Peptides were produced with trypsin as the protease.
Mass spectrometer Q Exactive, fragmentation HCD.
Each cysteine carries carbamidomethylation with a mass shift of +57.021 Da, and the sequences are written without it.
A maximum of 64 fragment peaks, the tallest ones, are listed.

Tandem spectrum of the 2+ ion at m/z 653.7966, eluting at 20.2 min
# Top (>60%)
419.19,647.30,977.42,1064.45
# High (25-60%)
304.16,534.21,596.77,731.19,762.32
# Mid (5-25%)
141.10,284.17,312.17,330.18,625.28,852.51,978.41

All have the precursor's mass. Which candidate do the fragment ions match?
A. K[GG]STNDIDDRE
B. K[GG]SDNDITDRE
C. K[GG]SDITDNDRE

A, which is K[GG]STNDIDDRE. Match counts for b and y ions: 8 for A, 5 for B and 5 for C.

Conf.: secure, 99%
Annotation:
* 304.16 = y2
* 312.17 = b2-H2O
* 330.18 = b2
* 419.19 = y3
* 534.21 = y4
* 647.30 = y5
* 762.32 = y6
* 977.42 = y8
* 1064.45 = y9